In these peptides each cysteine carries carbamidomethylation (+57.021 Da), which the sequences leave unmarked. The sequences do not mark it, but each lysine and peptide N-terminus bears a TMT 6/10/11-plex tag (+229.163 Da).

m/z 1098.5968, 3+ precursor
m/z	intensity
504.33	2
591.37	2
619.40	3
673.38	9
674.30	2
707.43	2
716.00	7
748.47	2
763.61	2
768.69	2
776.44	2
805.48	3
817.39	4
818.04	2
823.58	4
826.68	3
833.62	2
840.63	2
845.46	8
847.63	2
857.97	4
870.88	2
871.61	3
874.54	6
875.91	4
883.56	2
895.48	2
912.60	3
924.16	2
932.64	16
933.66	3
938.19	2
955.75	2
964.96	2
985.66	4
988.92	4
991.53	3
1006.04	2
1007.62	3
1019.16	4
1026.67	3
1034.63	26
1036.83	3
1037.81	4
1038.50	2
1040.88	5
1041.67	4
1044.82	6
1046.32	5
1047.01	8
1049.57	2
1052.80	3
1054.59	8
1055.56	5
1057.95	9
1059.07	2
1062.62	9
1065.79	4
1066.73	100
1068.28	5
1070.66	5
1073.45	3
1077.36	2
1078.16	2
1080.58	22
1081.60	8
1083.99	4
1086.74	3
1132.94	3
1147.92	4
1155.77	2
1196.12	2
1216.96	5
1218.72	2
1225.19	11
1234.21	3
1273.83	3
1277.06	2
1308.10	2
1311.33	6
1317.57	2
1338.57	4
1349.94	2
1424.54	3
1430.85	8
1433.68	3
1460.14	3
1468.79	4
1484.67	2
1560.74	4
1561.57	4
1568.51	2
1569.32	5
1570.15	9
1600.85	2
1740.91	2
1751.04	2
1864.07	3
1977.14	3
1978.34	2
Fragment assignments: 619.40 = y_3 +ENK, 748.47 = y_4 +E, 1349.94 = y_7 +MKL, 1751.04 = y_11, 1864.07 = y_12 +I, 932.64 = y_12++, 1047.01 = y_14++ +LD, 1225.19 = y_15++ +K, 1311.33 = y_17++ +GD, 1468.79 = y_20++ +AED, 673.38 = b_5, 845.46 = b_7 +GD, 1430.85 = b_10 +KLD, 1600.85 = b_12 +IG, 857.97 = b_13++ +N, 674.30 = b_5 iso1
Match: GAAEDGDKLDIGNTEMKLEENK (confidence 99%)
Molecular formula: C129[13C]16H241N31[15N]4O48S
Calculated monoisotopic mass: 3292.7632 Da
Error: +1.6 ppm
Matched intensity: 18%
Organism: Mus musculus
Measured neutral mass: 3292.769 Da
Order taken from the database: G1-A2, A3-D5, G6-D7, L9-D10, T14-E15, M16-L18, E20-K22

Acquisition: Material from Mus musculus was analysed. The sample: strain: NIH3T3; material: cell lysate; extract: biotinylated 20(S)-hydroxycholesterol probe pulldown; method: TMT10plex labelling, real-time search. The digesting enzyme was trypsin. Fragmentation was carried out by CID. Expect fragment mass errors of up to 0.5 m/z.